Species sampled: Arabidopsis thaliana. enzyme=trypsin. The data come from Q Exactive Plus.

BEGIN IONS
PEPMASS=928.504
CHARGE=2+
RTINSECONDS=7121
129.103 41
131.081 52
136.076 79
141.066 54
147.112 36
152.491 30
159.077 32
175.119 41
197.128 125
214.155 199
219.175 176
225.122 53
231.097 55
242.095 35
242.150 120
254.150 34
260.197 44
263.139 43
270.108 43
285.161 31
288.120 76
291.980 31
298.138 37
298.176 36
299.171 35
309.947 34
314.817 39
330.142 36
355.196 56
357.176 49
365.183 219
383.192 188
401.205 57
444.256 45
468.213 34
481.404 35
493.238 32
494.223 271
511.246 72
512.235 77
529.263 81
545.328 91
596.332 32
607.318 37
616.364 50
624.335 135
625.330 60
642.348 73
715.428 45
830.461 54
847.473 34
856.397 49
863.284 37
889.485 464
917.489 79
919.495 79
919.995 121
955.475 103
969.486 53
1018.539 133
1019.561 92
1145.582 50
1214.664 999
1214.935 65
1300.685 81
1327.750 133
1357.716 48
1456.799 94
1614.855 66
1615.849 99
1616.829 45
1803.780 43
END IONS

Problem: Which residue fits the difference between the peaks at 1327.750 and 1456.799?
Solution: The step is 129.049; glutamate (E) has residue mass 129.043 and matches it.

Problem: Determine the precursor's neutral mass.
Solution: Multiplying (m/z − 1.00728) by 2 gives a neutral mass of 1854.993 Da.

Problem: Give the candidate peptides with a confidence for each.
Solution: {"QLGTELPVTSDVAGEVLK": 0.99}

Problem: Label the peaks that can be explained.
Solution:
* 129.103 = y1-H2O+
* 131.081 = int. GT-CO
* 141.066 = int. GT-H2O
* 147.112 = y1+
* 159.077 = int. GT
* 197.128 = int. PV
* 214.155 = a2+
* 225.122 = b2-NH3+
* 231.097 = int. TE
* 242.150 = b2+
* 260.197 = y2+
* 270.108 = int. GTE-H2O
* 288.120 = int. GTE
* 298.176 = int. PVT
* 299.171 = b3+
* 357.176 = int. VAGE
* 383.192 = b4-NH3+
* 401.205 = int. LGTE
* 511.246 = b5-H2O+
* 512.235 = b5-NH3+
* 529.263 = b5+
* 545.328 = y5+
* 616.364 = y6+
* 624.335 = b6-H2O+
* 625.330 = b6-NH3+
* 642.348 = b6+
* 715.428 = y7+
* 830.461 = y8+
* 917.489 = y9+
* 919.495 = precursor-H2O++
* 919.995 = precursor-NH3++
* 1018.539 = y10+
* 1214.664 = y12+
* 1327.750 = y13+
* 1456.799 = y14+
* 1614.855 = y16+
* 1615.849 = y16+ 13C

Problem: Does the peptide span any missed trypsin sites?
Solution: No.

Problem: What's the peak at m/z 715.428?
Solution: m/z 715.428 is assigned as y7+, that is, the last 7 residues (VAGEVLK), charge 1+.

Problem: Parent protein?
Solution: tRNA (guanine(37)-N1)-methyltransferase (AT9943_LOCUS13765, A0A7G2ERT9), residues 725 to 742; number of other genes with the same peptide: 2.